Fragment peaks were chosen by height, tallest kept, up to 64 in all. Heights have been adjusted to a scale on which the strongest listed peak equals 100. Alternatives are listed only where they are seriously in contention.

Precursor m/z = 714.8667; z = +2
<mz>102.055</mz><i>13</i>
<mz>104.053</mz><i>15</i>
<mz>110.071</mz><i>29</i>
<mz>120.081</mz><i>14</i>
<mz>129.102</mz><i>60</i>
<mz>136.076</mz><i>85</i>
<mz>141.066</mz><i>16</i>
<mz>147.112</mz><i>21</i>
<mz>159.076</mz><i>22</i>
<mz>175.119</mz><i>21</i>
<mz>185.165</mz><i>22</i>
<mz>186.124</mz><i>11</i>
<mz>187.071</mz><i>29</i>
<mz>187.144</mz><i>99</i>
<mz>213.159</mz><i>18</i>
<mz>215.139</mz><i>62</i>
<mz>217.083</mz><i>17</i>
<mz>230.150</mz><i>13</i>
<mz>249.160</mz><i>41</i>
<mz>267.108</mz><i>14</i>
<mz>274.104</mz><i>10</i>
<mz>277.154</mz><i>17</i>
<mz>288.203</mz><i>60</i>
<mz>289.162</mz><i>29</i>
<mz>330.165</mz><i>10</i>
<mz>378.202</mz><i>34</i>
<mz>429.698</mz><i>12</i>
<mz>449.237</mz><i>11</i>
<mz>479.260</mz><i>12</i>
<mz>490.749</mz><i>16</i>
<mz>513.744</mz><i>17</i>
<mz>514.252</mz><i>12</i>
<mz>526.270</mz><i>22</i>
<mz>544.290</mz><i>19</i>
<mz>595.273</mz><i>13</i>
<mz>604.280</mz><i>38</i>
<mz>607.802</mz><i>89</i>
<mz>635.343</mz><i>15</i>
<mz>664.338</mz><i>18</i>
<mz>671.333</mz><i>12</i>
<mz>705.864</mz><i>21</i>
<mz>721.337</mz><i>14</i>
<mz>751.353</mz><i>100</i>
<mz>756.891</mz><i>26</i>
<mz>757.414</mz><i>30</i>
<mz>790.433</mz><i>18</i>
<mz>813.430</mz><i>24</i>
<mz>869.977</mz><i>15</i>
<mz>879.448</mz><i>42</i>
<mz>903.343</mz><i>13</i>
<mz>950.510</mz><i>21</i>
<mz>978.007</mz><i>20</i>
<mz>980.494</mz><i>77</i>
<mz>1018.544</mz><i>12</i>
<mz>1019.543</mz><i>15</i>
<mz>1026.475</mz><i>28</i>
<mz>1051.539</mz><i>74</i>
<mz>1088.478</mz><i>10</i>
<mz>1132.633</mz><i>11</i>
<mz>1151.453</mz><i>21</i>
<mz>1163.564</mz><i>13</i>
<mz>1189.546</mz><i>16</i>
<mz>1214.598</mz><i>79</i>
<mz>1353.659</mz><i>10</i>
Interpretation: TLYATKFWENR
Posterior probability: 0.99
Next best: -
Modifications: none; Calculated mass: 1427.7197 Da; Share of listed intensity explained: 56%; Bond coverage: 9 of 10; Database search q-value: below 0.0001; From protein: Malic protein NAD-binding protein (Celly_1875, F0RCK1); Protein positions: 506-516; Taxon: Cellulophaga lytica; Order not shown by the fragments: W8-E9
Annotated peaks:
751.353 y5
187.144 a2
607.802 y9++
136.076 imm. Y
1214.598 y9
980.494 y7
1051.539 y8
215.139 b2
879.448 y6
249.160 int. LY-CO
604.280 y4
378.202 b3
289.162 y2
526.270 y8++
175.119 y1
705.864 precursor-H2O++
664.338 y10++
277.154 int. LY
490.749 y7++
120.081 imm. F
102.055 imm. E
230.150 int. TK
449.237 b4

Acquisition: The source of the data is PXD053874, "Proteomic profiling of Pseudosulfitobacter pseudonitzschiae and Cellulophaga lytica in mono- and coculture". The study covers Cellulophaga lytica and Pseudosulfitobacter pseudonitzschiae. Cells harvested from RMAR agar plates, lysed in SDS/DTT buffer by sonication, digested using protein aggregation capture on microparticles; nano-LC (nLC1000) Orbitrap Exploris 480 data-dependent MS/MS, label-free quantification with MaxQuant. Recorded for this sample: material: cells from agar colonies; medium: RMAR agar (1.2% agar). Protease used: trypsin. Instrument used: Orbitrap Exploris 480. Fragmentation used: HCD.